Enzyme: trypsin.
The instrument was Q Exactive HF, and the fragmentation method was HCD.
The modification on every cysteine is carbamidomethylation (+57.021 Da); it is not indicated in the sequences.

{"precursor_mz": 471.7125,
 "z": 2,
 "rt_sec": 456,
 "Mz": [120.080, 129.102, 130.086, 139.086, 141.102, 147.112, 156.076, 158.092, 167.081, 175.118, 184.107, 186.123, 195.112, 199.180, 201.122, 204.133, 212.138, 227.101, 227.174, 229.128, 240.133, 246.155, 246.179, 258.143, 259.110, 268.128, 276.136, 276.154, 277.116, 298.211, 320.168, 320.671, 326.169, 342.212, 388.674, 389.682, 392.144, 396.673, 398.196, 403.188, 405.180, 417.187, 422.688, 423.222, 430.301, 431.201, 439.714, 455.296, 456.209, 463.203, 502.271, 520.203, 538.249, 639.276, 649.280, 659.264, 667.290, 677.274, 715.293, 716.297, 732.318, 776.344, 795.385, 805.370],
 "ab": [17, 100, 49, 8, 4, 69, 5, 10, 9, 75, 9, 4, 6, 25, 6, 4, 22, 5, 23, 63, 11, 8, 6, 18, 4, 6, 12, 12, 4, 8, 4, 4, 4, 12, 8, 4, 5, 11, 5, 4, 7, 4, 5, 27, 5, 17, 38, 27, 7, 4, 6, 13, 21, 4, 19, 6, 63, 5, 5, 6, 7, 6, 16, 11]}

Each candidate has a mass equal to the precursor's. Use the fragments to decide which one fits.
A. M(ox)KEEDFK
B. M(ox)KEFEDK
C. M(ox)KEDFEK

Option C: M(ox)KEDFEK. A count of matched b and y ions gives 7 for A, 7 for B and 10 for C.

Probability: 99%
Fragment annotation: 120.080 is Imm-F, 129.102 is y1-H2O, 130.086 is y1-NH3, 147.112 is y1, 212.138 is b2-CH4SO, 258.143 is y2-H2O, 259.110 is b2-NH3, 276.136 is b2, 276.154 is y2, 389.682 is y6-NH3^2, 392.144 is int(EDF), 398.196 is y6^2, 405.180 is b3, 423.222 is y3, 439.714 is prec-CH4SO^2, 456.209 is b4-CH4SO, 463.203 is prec-NH3^2, 520.203 is b4, 538.249 is y4, 649.280 is y5-H2O, 667.290 is y5, 732.318 is b6-CH4SO, 795.385 is y6